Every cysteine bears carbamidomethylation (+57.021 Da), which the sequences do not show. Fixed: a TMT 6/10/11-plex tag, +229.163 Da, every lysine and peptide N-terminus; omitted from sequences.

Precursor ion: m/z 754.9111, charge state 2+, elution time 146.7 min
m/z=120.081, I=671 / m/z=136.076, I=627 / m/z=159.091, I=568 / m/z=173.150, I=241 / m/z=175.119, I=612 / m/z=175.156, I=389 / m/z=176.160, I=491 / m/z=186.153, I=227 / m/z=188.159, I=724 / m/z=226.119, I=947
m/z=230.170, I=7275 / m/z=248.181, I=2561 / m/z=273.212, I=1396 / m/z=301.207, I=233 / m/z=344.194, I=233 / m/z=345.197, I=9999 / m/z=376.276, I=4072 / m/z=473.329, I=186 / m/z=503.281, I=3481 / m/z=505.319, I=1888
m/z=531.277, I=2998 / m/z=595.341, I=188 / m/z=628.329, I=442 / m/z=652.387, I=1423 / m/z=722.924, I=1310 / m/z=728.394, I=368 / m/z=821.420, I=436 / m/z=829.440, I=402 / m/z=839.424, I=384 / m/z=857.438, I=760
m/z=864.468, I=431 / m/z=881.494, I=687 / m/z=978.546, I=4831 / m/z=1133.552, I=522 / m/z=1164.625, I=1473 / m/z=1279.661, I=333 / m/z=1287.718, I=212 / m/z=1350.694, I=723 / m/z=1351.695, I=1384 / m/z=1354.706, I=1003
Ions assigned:
376.276 → y1
505.319 → y2
652.387 → y3
881.494 → y5
978.546 → y6
1164.625 → y7
345.197 → b1
531.277 → b2
628.329 → b3
857.438 → b5
1133.552 → b7
864.468 → y5-NH3
839.424 → b5-H2O
503.281 → a2
829.440 → a5
226.119 → int PQ
120.081 → immonium F
159.091 → immonium W
230.170 → whole tag
Putative peptide: DWPQTFEK
Probability correct: 0.99
Modifications: only the fixed ones
Formula: C65[13C]8H107N13[15N]2O19
Calculated monoisotopic mass: 1507.8077 Da
Precursor error: -0.0 ppm
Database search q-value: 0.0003
From protein: Trafficking protein particle complex subunit 9 (TRAPPC9, Q96Q05)
Protein positions: 91-98
Observed mass: 1507.808 Da

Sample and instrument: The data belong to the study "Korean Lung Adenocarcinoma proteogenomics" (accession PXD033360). The sample material stems from Homo sapiens. Protease: trypsin. The fragmentation method was HCD, and the measurements were made on Q Exactive.